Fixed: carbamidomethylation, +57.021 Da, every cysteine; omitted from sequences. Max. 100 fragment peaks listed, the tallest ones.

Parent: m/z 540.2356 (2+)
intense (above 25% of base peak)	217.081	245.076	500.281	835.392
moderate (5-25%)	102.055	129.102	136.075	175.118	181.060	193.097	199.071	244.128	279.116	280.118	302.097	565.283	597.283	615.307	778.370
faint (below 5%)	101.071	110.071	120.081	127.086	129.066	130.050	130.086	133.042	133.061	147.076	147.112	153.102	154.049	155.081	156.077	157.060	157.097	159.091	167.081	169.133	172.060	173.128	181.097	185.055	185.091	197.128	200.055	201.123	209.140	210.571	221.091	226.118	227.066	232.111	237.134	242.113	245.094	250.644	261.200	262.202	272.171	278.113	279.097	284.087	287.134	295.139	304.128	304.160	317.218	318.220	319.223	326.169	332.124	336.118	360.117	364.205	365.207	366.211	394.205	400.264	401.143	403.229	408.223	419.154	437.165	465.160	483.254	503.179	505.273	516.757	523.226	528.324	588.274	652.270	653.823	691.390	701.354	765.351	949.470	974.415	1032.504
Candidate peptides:
  DEGYDPVER: 99%
PTMs: none
Elemental formula: C45H66N12O19
Calculated mass: 1078.4567 Da
Error: -0.1 ppm
Matched intensity: 64%
Cleavages seen: 7 of 8
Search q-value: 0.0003
Peak annotations: 102.055 is immonium E, 136.075 is immonium Y, 169.133 is int(PV-CO), 175.118 is y1, 193.097 is int(GY-CO), 197.128 is int(PV), 217.081 is a2, 221.091 is int(GY), 227.066 is b2-H2O, 245.076 is b2, 250.644 is y4^2+, 279.097 is int(YD), 284.087 is b3-H2O, 287.134 is y2-NH3, 302.097 is b3, 304.160 is y2, 326.169 is int(PVE), 336.118 is int(GYD), 403.229 is y3, 437.165 is a4, 465.160 is b4, 483.254 is y4-NH3, 500.281 is y4, 615.307 is y5, 778.370 is y6, 835.392 is y7

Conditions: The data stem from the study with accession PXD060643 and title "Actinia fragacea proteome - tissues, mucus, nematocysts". Sample origin: Actinia fragacea. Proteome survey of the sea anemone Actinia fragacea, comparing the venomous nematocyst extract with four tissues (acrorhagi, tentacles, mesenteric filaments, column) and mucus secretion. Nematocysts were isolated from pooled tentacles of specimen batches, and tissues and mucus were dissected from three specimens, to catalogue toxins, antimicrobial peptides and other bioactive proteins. The sample: extract: SDT buffer protein extract, trypsin digest. Proteolysis was carried out with trypsin. Acquired on Q Exactive HF.